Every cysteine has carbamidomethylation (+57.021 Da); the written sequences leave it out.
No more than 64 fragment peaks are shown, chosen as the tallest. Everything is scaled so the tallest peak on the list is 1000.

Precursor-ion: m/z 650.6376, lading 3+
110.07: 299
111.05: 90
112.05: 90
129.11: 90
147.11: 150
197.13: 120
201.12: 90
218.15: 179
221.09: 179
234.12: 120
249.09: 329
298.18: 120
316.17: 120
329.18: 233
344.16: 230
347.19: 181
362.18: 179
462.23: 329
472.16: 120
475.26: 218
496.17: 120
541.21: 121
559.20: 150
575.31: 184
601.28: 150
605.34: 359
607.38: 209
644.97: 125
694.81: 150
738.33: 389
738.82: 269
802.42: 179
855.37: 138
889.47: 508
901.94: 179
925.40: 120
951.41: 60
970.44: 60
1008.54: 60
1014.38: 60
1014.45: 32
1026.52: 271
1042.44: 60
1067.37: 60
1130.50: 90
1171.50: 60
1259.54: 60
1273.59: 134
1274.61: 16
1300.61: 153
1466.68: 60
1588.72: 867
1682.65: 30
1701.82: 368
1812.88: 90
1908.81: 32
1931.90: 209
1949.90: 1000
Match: M[Oxidation]TIISDSCHSGGLIDEAK (very high, 99%)
Modified residues: oxidation on M1; Elemental formula: C79H132N22O31S2; Monoisotopic mass: 1948.8870 Da; Mass error: +2.0 ppm; Bond coverage: 14 of 17; Order not shown by the fragments: S7-C8, G11-L13
Ions assigned:
1949.90  precursor
1588.72  y15
889.47  y9
738.33  y14++
1701.82  y16
249.09  b2
462.23  y4
110.07  imm. H
1026.52  y10
329.18  y3-H2O
344.16  b3-H2O
475.26  b4
575.31  y5
347.19  y3
362.18  b3
218.15  y2
221.09  a2
802.42  y8
901.94  y17++
147.11  y1
694.81  y13++
1273.59  y12
644.97  precursor-NH3+++
472.16  internal SCHS
298.18  b3-CH4SO
129.11  y1-H2O
201.12  y2-NH3
1130.50  b10-H2O
1008.54  y10-H2O
1274.61  y12 isotope

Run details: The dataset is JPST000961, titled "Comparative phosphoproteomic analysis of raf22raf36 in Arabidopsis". The origin of the sample is Arabidopsis thaliana. Phosphopeptide-enriched protein digests from Arabidopsis plants analysed by LC-MS/MS on a TripleTOF 5600. The protease used was trypsin. Acquired on TripleTOF 5600.